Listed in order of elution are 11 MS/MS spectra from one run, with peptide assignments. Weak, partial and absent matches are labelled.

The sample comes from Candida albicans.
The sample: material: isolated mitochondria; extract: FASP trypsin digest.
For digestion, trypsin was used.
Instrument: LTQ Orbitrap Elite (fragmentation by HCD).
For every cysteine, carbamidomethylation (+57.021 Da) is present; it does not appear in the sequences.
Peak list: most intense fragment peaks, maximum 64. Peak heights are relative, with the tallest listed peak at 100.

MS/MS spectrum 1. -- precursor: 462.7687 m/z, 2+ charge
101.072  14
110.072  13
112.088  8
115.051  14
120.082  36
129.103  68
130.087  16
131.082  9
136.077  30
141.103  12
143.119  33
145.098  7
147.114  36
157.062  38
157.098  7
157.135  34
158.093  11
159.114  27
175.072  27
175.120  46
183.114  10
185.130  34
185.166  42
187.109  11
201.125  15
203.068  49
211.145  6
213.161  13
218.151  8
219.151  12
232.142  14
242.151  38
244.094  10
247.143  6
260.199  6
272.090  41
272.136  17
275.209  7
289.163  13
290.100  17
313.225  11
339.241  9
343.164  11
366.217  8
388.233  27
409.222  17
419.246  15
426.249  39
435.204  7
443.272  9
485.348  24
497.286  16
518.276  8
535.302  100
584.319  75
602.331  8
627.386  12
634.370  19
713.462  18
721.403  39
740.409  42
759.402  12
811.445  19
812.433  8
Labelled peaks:
m/z 175.12: y1 +R
m/z 584.32: y4 +FYV
m/z 811.45: y7 +GAV
m/z 242.15: b3 +LGA
m/z 158.09: y1-NH3
m/z 143.12: a2
m/z 112.09: immonium R-NH3
m/z 120.08: immonium F
m/z 136.08: immonium Y
Proposed peptide: LGAVFYVR
Reliability: 55%
Other candidates: LAGVFYVR, probability 30%
Two adjacent residues could be the other way round.
Measured neutral mass: 923.523 Da

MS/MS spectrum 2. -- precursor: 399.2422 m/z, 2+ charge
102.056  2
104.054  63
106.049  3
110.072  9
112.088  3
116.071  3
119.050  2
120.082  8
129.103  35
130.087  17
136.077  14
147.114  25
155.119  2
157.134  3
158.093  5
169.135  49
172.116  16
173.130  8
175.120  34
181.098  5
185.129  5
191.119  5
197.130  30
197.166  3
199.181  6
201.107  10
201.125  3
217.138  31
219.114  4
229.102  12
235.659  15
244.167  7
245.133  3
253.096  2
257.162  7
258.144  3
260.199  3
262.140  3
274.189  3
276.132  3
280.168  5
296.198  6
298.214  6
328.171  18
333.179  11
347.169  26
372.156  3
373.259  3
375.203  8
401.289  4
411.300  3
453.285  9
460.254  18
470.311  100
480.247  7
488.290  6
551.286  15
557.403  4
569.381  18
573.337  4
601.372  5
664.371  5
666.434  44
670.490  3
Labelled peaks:
m/z 175.12: y1 +R
m/z 274.19: y2 +V
m/z 373.26: y3 +V
m/z 470.31: y4 +P
m/z 235.66: y4^2+
m/z 569.38: y5 +V
m/z 666.43: y6 +P
m/z 229.10: b2 +MP
m/z 328.17: b3 +V
m/z 158.09: y1-NH3
m/z 257.16: y2-NH3
m/z 453.29: y4-NH3
m/z 201.11: a2
m/z 169.14: internal-PV-CO
m/z 197.13: internal-PV
m/z 296.20: internal-VPV
m/z 104.05: immonium M
m/z 112.09: immonium R-NH3
Proposed peptide: MPVPVVR
Reliability: 99%
Other candidates: n/a
Calculated monoisotopic mass: 796.4629 Da
Precursor mass error: +8.7 ppm
Intensity explained: 54%
From protein: fumarate hydratase (FUM12, A0A1D8PKV4)
Measured neutral mass: 796.470 Da
Probable co-eluting peptide: MIAFGEK/2 at m/z 398.21, with y1 147.11, b2 245.13, y3 333.18, y4 480.25, y5 551.29, y6 664.37

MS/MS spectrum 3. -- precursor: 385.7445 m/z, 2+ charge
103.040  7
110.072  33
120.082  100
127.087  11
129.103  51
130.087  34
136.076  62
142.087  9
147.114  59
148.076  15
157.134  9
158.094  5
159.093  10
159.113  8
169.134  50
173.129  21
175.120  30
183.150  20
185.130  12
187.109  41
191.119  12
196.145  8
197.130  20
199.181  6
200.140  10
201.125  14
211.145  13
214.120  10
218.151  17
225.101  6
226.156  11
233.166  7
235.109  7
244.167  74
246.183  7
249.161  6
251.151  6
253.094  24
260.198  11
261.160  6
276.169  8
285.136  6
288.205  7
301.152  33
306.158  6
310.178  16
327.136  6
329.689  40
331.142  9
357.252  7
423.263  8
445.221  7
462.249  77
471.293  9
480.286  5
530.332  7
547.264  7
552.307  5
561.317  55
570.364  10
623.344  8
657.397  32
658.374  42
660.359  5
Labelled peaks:
m/z 147.11: y1 +K
m/z 244.17: y2 +P
m/z 357.25: y3 +L
m/z 471.29: y4 +N
m/z 570.36: y5 +V
m/z 657.40: y6 +S
m/z 201.13: b2 +LS
m/z 129.10: y1-H2O
m/z 130.09: y1-NH3
m/z 226.16: y2-H2O
m/z 173.13: a2
m/z 301.15: internal-SVN
Proposed peptide: LSVNLPK
Reliability: 99%
Other candidates: n/a
Calculated monoisotopic mass: 769.4698 Da
Precursor mass error: +6.0 ppm
Intensity explained: 28%
From protein: Png2p (PNG2, A0A1D8PHH2)
Measured neutral mass: 769.474 Da

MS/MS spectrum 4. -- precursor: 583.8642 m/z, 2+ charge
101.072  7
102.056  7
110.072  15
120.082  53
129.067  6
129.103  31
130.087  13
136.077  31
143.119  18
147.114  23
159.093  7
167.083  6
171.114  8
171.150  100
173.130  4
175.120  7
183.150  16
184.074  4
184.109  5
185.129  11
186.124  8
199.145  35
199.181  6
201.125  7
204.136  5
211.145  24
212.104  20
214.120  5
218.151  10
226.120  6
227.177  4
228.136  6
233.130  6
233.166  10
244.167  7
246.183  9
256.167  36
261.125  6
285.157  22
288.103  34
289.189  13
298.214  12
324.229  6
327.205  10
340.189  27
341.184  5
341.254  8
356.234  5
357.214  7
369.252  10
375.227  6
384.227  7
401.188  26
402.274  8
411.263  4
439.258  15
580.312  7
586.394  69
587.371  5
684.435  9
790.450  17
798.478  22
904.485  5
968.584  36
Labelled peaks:
m/z 147.11: y1 +K
m/z 246.18: y2 +V
m/z 375.23: y3 +E
m/z 684.44: y6 +VPL
m/z 798.48: y7 +N
m/z 968.58: y9 +GI
m/z 199.15: b2 +VV
m/z 256.17: b3 +G
m/z 369.25: b4 +I
m/z 129.10: y1-H2O
m/z 130.09: y1-NH3
m/z 357.21: y3-H2O
m/z 171.15: a2
m/z 341.25: a4
m/z 285.16: internal-GIN
m/z 327.21: internal-INV
m/z 340.19: internal-PLE
m/z 384.23: internal-VGIN
m/z 439.26: internal-VPLE
m/z 102.06: immonium E
Proposed peptide: VVGINVPLEVK
Reliability: 99%
Other candidates: n/a
Calculated monoisotopic mass: 1165.7071 Da
Precursor mass error: +5.8 ppm
Intensity explained: 44%
From protein: Bifunctional 4-hydroxy-4-methyl-2-oxoglutarate aldolase/oxaloacetate decarboxylase (CAALFM_C110240CA, Q5AP69)
Measured neutral mass: 1165.714 Da

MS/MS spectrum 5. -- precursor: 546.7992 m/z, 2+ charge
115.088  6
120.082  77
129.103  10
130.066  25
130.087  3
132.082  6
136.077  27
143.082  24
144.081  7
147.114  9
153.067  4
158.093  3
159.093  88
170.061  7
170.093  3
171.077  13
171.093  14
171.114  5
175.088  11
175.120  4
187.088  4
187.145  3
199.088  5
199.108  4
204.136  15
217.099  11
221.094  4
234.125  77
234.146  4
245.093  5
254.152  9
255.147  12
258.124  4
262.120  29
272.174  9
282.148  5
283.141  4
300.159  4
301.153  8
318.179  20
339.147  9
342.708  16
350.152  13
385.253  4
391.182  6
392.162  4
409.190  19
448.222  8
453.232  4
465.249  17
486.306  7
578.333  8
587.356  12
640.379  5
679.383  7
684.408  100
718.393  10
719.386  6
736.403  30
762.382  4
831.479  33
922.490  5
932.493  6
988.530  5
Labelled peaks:
m/z 175.12: y1 +R
m/z 272.17: y2 +P
m/z 486.31: y4 +TL
m/z 587.36: y5 +T
m/z 684.41: y6 +P
m/z 342.71: y6^2+
m/z 831.48: y7 +F
m/z 262.12: b2 +NF
m/z 409.19: b3 +F
m/z 158.09: y1-NH3
m/z 255.15: y2-NH3
m/z 245.09: b2-NH3
m/z 391.18: b3-H2O
m/z 392.16: b3-NH3
m/z 234.13: a2
m/z 171.11: internal-PT-CO
m/z 199.11: internal-PT
m/z 282.15: internal-PTT-H2O
m/z 300.16: internal-PTT
m/z 120.08: immonium F
Proposed peptide: NFFPTTLPR
Reliability: 99%
Other candidates: n/a
Calculated monoisotopic mass: 1091.5764 Da
Precursor mass error: +6.8 ppm
Intensity explained: 47%
From protein: Mitochondrial 54S ribosomal protein YmL40 (MRPL40, Q5A6S0)
Measured neutral mass: 1091.584 Da

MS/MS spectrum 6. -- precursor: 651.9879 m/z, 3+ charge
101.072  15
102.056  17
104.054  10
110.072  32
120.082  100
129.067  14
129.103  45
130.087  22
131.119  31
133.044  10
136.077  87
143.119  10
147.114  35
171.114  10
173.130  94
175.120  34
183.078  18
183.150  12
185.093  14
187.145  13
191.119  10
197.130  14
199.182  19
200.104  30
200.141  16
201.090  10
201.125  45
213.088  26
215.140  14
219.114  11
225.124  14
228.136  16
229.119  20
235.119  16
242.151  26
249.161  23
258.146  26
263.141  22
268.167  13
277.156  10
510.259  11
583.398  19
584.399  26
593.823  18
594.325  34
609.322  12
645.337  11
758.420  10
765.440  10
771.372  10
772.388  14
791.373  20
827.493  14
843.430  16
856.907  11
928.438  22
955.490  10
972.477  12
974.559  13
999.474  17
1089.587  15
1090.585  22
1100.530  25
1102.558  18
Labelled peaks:
m/z 175.12: y1 +R
m/z 791.37: y6
m/z 928.44: y7 +H
m/z 999.47: y8 +A
m/z 856.91: y14^2+
m/z 242.15: b2 +LQ
m/z 225.12: b2-NH3
m/z 101.07: immonium Q
m/z 102.06: immonium E
m/z 104.05: immonium M
m/z 110.07: immonium H
Proposed peptide: LQNLEDELAHNEEMLR
Reliability: 90%
Other candidates: n/a
Calculated monoisotopic mass: 1952.9262 Da
Precursor mass error: +8.0 ppm
Intensity explained: 16%
From protein: Fmp27p (CAALFM_C405590WA, A0A1D8PMC0)
Measured neutral mass: 1952.942 Da

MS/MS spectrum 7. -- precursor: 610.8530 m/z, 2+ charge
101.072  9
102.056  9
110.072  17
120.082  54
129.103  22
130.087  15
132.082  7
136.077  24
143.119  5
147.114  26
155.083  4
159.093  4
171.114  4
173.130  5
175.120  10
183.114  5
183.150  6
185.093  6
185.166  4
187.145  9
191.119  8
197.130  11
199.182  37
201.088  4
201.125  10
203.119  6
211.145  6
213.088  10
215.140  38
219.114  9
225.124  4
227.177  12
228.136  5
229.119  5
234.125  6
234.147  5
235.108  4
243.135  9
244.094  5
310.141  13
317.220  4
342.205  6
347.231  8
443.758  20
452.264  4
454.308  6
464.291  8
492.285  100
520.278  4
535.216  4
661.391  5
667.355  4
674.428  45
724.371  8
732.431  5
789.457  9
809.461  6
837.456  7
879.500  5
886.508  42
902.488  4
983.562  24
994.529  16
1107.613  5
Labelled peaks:
m/z 147.11: y1 +K
m/z 234.15: y2 +S
m/z 347.23: y3 +L
m/z 661.39: y6 +NSI
m/z 732.43: y7 +A
m/z 879.50: y8 +F
m/z 994.53: y9 +D
m/z 1107.61: y10 +L
m/z 227.18: b2 +IL
m/z 342.21: b3 +D
m/z 129.10: y1-H2O
m/z 130.09: y1-NH3
m/z 199.18: a2
m/z 120.08: immonium F
Proposed peptide: ILDFANSILSK
Reliability: 99%
Other candidates: n/a
Calculated monoisotopic mass: 1219.6812 Da
Precursor mass error: +8.4 ppm
Intensity explained: 28%
From protein: Lanosterol synthase (ERG7, Q04782)
Measured neutral mass: 1219.691 Da

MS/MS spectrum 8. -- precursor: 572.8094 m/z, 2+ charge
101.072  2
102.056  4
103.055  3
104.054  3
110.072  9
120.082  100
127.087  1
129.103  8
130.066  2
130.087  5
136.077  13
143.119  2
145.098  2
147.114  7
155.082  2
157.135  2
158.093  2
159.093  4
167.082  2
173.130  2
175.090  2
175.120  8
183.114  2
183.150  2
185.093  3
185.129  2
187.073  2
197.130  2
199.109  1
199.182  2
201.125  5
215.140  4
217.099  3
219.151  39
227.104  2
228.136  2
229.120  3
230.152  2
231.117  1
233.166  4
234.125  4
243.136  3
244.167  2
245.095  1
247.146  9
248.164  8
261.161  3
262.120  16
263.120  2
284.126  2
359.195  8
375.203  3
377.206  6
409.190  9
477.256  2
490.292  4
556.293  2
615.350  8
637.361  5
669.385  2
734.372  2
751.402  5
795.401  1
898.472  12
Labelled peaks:
m/z 147.11: y1 +K
m/z 248.16: y2 +T
m/z 377.21: y3 +E
m/z 490.29: y4 +I
m/z 637.36: y5 +F
m/z 751.40: y6 +N
m/z 898.47: y7 +F
m/z 247.15: b2 +FV
m/z 129.10: y1-H2O
m/z 130.09: y1-NH3
m/z 230.15: y2-H2O
m/z 359.20: y3-H2O
m/z 734.37: y6-NH3
m/z 219.15: a2
m/z 215.14: internal-IE-CO
m/z 233.17: internal-FI-CO
m/z 234.13: internal-FN-CO
m/z 243.14: internal-IE
m/z 261.16: internal-FI
m/z 262.12: internal-FN
m/z 375.20: internal-NFI
m/z 409.19: internal-FNF
m/z 102.06: immonium E
m/z 120.08: immonium F
Proposed peptide: FVFNFIETK
Reliability: 99%
Other candidates: n/a
Calculated monoisotopic mass: 1143.5964 Da
Precursor mass error: +6.8 ppm
Intensity explained: 70%
From protein: Ist2p (IST2, A0A1D8PE41)
Measured neutral mass: 1143.604 Da

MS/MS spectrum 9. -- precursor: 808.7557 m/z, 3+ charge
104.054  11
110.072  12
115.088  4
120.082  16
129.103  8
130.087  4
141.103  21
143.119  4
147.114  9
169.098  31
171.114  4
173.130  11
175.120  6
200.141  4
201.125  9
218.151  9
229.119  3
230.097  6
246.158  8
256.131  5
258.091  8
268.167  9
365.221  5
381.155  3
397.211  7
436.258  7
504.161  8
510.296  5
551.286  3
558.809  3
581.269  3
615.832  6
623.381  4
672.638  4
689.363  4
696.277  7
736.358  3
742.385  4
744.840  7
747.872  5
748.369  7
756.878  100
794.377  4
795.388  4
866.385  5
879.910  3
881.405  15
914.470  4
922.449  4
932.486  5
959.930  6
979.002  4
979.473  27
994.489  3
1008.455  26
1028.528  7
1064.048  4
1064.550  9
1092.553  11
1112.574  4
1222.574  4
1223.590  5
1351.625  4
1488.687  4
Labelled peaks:
m/z 147.11: y1 +K
m/z 218.15: y2 +A
m/z 365.22: y3 +F
m/z 436.26: y4 +A
m/z 551.29: y5 +D
m/z 794.38: y7 +NE
m/z 881.41: y8 +S
m/z 994.49: y9 +I
m/z 1222.57: y11 +NN
m/z 1351.63: y12 +E
m/z 1488.69: y13 +H
m/z 744.84: y13^2+
m/z 914.47: y16^2+ +LLL
m/z 1028.53: y18^2+ +VE
m/z 1064.05: y19^2+ +A
m/z 1112.57: y20^2+ +P
m/z 201.13: b2 +LS
m/z 129.10: y1-H2O
m/z 130.09: y1-NH3
m/z 200.14: y2-H2O
m/z 173.13: a2
m/z 256.13: internal-SPA
m/z 268.17: internal-PAV
m/z 381.16: internal-HEN
m/z 397.21: internal-PAVE
m/z 510.30: internal-PAVEL
m/z 623.38: internal-PAVELL
m/z 110.07: immonium H
m/z 120.08: immonium F
m/z 795.39: y7 isotope
m/z 1064.55: y19^2+ isotope
Proposed peptide: LSPAVELLLHENNISNEDAFAK
Reliability: 99%
Other candidates: n/a
Calculated monoisotopic mass: 2423.2333 Da
Precursor mass error: +5.0 ppm
Intensity explained: 36%
From protein: Dihydrolipoamide dehydrogenase-binding protein of pyruvate dehydrogenase complex (PDX1, Q5AKV6)
Measured neutral mass: 2423.245 Da

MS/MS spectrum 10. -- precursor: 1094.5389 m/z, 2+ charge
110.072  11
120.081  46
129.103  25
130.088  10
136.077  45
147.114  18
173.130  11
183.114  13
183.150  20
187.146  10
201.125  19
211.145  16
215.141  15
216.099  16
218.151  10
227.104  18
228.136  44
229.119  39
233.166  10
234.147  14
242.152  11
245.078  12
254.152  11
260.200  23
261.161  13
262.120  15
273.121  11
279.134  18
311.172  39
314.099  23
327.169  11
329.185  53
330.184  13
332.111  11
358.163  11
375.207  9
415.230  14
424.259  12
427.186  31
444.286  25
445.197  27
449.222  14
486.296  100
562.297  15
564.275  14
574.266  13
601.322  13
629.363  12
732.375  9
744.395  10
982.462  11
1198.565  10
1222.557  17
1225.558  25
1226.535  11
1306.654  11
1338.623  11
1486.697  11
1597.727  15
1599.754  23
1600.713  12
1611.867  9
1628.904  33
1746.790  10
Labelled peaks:
m/z 147.11: y1 +K
m/z 260.20: y2 +L
m/z 486.30: y4 +PE
m/z 601.32: y5 +D
m/z 732.38: y6 +M
m/z 982.46: y8 +SY
m/z 1225.56: y10 +DQ
m/z 1338.62: y11 +I
m/z 1599.75: y13 +NF
m/z 1746.79: y14 +F
m/z 228.14: b2 +IN
m/z 329.19: b3 +T
m/z 129.10: y1-H2O
m/z 130.09: y1-NH3
m/z 311.17: b3-H2O
m/z 424.26: b4-H2O
m/z 375.21: internal-LFN
m/z 120.08: immonium F
m/z 136.08: immonium Y
Proposed peptide: INTLFNFIDQSYMDPELK
Reliability: 99%
Other candidates: n/a
Calculated monoisotopic mass: 2187.0558 Da
Precursor mass error: +3.4 ppm
Intensity explained: 43%
From protein: Adhesion and hyphal regulator 1 (AHR1, Q5A4F3)
Measured neutral mass: 2187.063 Da

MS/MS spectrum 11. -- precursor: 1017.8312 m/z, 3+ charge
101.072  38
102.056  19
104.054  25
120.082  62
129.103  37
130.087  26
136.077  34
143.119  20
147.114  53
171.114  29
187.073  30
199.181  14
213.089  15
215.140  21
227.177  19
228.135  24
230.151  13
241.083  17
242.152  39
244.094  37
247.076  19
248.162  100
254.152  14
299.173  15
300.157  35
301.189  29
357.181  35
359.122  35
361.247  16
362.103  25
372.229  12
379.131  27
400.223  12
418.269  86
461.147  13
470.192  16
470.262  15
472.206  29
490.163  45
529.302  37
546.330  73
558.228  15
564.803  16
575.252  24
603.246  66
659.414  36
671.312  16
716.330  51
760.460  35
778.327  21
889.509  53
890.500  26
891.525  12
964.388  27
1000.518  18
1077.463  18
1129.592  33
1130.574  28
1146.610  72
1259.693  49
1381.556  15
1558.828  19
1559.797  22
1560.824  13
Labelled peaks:
m/z 147.11: y1 +K
m/z 248.16: y2 +T
m/z 361.25: y3 +I
m/z 418.27: y4 +G
m/z 546.33: y5 +Q
m/z 659.41: y6 +I
m/z 760.46: y7 +T
m/z 889.51: y8 +E
m/z 1146.61: y10 +QE
m/z 1259.69: y11 +L
m/z 1558.83: y14 +GEL
m/z 247.08: b2 +MD
m/z 362.10: b3 +D
m/z 490.16: b4 +Q
m/z 603.25: b5 +L
m/z 716.33: b6 +I
m/z 129.10: y1-H2O
m/z 130.09: y1-NH3
m/z 230.15: y2-H2O
m/z 529.30: y5-NH3
m/z 1129.59: y10-NH3
m/z 564.80: y10-H2O^2+
m/z 575.25: a5
m/z 143.12: internal-IG-CO
m/z 171.11: internal-IG
m/z 187.07: internal-GE
m/z 199.18: internal-LI-CO
m/z 215.14: internal-TI
m/z 227.18: internal-LI
m/z 228.14: internal-GLG
m/z 242.15: internal-QL
m/z 244.09: internal-DQ
m/z 299.17: internal-IQG
m/z 300.16: internal-LGE
m/z 357.18: internal-DQL
m/z 359.12: internal-DDQ
m/z 400.22: internal-TIQG
m/z 461.15: internal-GNCE
m/z 470.26: internal-DQLI
m/z 472.21: internal-DDQL
m/z 101.07: immonium Q
m/z 102.06: immonium E
m/z 104.05: immonium M
m/z 120.08: immonium F
Proposed peptide: MDDQLIGNCEFGLGELLQEETIQGITK
Reliability: 99%
Other candidates: n/a
Calculated monoisotopic mass: 3050.4577 Da
Precursor mass error: +4.6 ppm
Intensity explained: 80%
From protein: Uncharacterized protein (TCB3, A0A1D8PCX0)
Measured neutral mass: 3050.472 Da